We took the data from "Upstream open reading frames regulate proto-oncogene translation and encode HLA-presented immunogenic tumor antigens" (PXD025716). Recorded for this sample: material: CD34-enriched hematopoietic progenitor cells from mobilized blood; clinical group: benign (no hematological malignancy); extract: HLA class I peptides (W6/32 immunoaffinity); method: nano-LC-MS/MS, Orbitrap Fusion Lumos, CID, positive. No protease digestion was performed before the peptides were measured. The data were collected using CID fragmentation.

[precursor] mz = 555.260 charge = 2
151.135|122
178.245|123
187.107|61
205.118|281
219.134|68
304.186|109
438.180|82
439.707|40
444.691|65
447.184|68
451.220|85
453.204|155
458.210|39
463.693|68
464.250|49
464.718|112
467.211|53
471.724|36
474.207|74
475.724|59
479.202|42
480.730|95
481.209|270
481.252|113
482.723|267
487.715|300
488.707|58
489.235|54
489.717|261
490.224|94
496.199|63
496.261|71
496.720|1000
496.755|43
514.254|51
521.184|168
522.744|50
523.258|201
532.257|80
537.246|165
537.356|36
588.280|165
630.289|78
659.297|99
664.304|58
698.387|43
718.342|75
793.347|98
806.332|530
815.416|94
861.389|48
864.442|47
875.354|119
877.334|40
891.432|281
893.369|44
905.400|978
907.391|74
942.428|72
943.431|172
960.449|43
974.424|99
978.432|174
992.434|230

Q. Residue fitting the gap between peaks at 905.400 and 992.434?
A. The observed gap, 87.034, agrees with the residue mass of serine (S), 87.032.

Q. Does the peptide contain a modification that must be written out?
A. Yes, record oxidation on M6.

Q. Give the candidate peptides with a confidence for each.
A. {"YMNHIM[Oxidation]VSV": 0.99}

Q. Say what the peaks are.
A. 496.720 is b8^2+; 905.400 is b7; 806.332 is b6; 487.715 is b8-18^2+; 205.118 is y2; 992.434 is b8; 523.258 is precursor-64^2+; 453.204 is b7^2+; 464.718 is y8-18^2+; 304.186 is y3; 659.297 is b5; 974.424 is b8-18; 451.220 is y4; 444.691 is b7-17^2+; 187.107 is y2-18

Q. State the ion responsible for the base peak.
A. Assignment for m/z 496.720: b8^2+, i.e. the first 8 residues (YMNHIMVS), charge 2+.